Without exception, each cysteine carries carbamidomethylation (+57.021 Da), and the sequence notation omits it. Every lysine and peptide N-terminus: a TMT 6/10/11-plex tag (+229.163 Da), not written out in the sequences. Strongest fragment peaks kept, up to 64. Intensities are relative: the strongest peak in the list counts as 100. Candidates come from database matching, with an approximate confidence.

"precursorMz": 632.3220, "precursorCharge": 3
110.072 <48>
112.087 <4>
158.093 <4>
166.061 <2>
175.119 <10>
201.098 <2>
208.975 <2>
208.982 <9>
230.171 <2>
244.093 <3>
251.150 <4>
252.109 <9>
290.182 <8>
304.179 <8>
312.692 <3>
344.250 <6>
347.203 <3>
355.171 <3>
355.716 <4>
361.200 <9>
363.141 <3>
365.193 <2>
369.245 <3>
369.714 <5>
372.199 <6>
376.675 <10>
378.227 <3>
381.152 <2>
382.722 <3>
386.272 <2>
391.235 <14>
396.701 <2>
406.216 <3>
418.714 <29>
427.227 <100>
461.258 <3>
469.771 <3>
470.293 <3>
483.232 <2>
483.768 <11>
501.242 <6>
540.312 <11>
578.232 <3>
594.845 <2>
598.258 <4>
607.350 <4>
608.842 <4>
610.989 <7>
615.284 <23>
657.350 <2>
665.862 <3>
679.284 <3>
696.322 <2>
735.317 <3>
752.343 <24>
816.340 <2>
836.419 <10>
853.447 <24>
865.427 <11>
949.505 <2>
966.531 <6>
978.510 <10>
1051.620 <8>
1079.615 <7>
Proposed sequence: RTHNDIIHNENM(+15.99)R
Confidence in the match: 99%
Mods: oxidation on M12
Elemental formula: C74[13C]4H128N27[15N]O25S
Theoretical neutral mass: 1893.9431 Da
Precursor mass error: +0.6 ppm
Explained intensity: 81%
Bonds covered: 9 of 12
Protein: Ezrin (EZR, P15311)
Location: 547-559
Species: Homo sapiens
Assignments: y1 +R 175.119, y5 679.284, y6 +H 816.340, b1 +R 386.272, b3++ +TH 312.692, b4++ +N 369.714, b5 +D 853.447, b5++ 427.227, b6 +I 966.531, b6++ 483.768, b7 +I 1079.615, b7++ 540.312, b8++ +H 608.842, b9++ +N 665.862, y1-NH3 158.093, y3-CH4SO 372.199, y4-CH4SO 501.242, y5-CH4SO 615.284, y6-CH4SO 752.343, y7-CH4SO 865.427, y8-CH4SO 978.510, b2-NH3 470.293, b3-NH3 607.350, b3-NH3++ 304.179, b4-NH3++ 361.200, b5-NH3 836.419, b5-NH3++ 418.714, b6-NH3 949.505, b9-NH3++ 657.350, a7 1051.620, precursor-CH4SO+++ 610.989, NE internal 244.093, IH internal 251.150, HN internal 252.109, HNE-H2O internal 363.141, IHN internal 365.193, HNE internal 381.152, imm H 110.072, imm R-NH3 112.087, intact tag 230.171

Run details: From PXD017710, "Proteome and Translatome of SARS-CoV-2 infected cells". The sample under study is from Homo sapiens. Conditions of this sample: run type: fraction series; material: cells; fraction: 3. The enzyme used for digestion was trypsin. The fragmentation method was HCD, and the measurements were made on Q Exactive HF.